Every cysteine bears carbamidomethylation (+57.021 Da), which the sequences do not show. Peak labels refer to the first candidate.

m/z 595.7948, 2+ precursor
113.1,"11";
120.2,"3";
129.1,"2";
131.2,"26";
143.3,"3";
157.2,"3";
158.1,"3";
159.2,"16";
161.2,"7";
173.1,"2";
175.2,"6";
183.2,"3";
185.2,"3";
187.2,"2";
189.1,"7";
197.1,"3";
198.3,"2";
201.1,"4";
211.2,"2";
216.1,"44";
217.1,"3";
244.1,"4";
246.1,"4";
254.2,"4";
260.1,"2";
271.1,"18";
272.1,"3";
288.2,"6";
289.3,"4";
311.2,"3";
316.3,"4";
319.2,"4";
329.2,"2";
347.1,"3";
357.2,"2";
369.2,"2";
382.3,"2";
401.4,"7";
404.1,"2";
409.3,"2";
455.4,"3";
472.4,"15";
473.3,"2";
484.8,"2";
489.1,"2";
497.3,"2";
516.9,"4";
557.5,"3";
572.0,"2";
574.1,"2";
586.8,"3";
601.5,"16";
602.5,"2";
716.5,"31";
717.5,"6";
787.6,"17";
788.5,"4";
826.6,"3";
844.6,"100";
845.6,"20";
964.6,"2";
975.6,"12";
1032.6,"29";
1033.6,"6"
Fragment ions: y8 = 844.6, b3 = 216.1, y6 = 716.5, y10 = 1032.6, a2 = 131.2, y8 isotope = 845.6, y7 = 787.6, b2 = 159.2, y5 = 601.5, y4 = 472.4, y9 = 975.6, y3 = 401.4, y1 = 175.2, y6 isotope = 717.5, y10 isotope = 1033.6, y2 = 288.2, y7 isotope = 788.5, y10²⁺ = 516.9, a4 = 319.2, y4-NH3 = 455.4, y1-H2O = 157.2, y8-H2O = 826.6, y4 isotope = 473.3, y5 isotope = 602.5, b4-H2O = 329.2
Interpretation: SAGMGADEALLR, probability 99%
PTMs: none
Calculated mass: 1189.5761 Da
Mass error: -0.9 ppm
Share of listed intensity explained: 74%
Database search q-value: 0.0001
Protein match: DNA-directed RNA polymerase subunit beta (rpoB, Q9RVV9)
Observed mass: 1189.575 Da

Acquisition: Protease: trypsin. The spectra were recorded with HCD fragmentation. Fragment masses are of low resolution, good to about 0.5 m/z.